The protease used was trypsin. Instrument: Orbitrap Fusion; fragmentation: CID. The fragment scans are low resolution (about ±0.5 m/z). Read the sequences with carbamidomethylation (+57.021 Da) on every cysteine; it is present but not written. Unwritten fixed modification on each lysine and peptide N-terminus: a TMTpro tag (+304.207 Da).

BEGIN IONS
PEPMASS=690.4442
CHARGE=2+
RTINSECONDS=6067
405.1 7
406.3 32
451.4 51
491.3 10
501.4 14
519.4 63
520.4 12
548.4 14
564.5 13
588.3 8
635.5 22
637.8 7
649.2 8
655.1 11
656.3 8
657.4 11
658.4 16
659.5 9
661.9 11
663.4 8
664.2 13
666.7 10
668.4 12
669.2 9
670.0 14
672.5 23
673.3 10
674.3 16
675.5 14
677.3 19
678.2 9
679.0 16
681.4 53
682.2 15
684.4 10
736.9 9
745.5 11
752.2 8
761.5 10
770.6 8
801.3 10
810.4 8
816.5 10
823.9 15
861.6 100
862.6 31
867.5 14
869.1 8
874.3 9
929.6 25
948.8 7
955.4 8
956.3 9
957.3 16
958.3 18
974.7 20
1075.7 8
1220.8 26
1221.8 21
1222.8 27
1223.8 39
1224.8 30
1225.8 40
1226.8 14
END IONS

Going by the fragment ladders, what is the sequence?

The 2+ precursor ion, m/z 690.4442, has neutral mass 1378.874 Da.

y ions read from the C-terminal end; the starting point is water plus a proton (19.018):
y1 451.4: +432.4 = K(+304.21)
y2 564.5: +113.1 = L/I
y3 635.5: +71.0 = A
y5 861.6: +226.1 = a gap, perhaps E + P, or L/I + L/I
y6 974.7: +113.1 = L/I
Intact peptide (MH+) less the final y ion: 405.2 = T with the terminal +304.21

For the b series, read from the N-terminus and start from a proton (1.007):
b1 406.3: +405.3 = T with the terminal +304.21
b2 519.4: +113.1 = L/I
b4 745.5: +226.1 = a gap, perhaps E + P, or L/I + L/I
b5 816.5: +71.0 = A
b6 929.6: +113.1 = L/I
The whole peptide (MH+ - H2O) lies 432.3 above the last b ion, matching K(+304.21)

So far the sequence reads TL[gap 226.1]ALK, with masses in place of the unread parts. Read L as L or I.

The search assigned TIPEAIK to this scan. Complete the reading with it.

PE accounts for the 226.1 gap (calc. 226.095).
Whole peptide: calculated 1378.868 Da, measured 1378.874.

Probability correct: 95%
Marked peaks:
y1 451.4
y2 564.5
y3 635.5
y5 861.6
y6 974.7
b1 406.3
b2 519.4
b4 745.5
b5 816.5
b6 929.6
b2-H2O 501.4
a2 491.3
a3 588.3
parent-H2O^2 681.4
b2 isotope 520.4
y5 isotope 862.6